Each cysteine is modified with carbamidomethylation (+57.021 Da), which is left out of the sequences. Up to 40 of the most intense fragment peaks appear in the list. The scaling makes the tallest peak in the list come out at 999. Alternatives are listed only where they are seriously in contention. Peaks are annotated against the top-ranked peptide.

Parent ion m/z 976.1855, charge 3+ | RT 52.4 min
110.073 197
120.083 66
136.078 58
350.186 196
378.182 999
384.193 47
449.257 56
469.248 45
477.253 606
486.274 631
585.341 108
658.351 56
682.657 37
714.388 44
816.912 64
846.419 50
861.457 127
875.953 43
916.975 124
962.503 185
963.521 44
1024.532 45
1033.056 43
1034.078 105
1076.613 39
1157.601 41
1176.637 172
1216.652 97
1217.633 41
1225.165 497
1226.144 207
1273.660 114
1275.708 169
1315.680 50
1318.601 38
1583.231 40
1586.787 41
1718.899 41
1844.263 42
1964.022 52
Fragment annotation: 486.274 (y5) | 1225.165 (y23^2) | 110.073 (immonium H) | 962.503 (y9) | 1176.637 (y11) | 1275.708 (y12) | 861.457 (b8) | 585.341 (y6) | 1216.652 (y23-17^2) | 120.083 (immonium F) | 384.193 (internal PGTQ) | 1024.532 (b19-18^2) | 469.248 (y5-17) | 714.388 (y7) | 875.953 (b16^2) | 1718.899 (y16)
Best hit: LQHVPGTQPHLDQSIVTITFEVPGNAK
Confidence in the match: good, 90%
Modifications: none
Molecular formula: C131H208N36O40
Monoisotopic mass: 2925.5349 Da
Backbone bonds with an ion: 9 of 26
Order not fixed by the main ion series: L1-V4, P5-Q8, P9-L11, D12-I15, T17-I18, T19-F20, P23-K27

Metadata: Taxon: Homo sapiens. Protein cleavage by trypsin. Fragmentation used: HCD.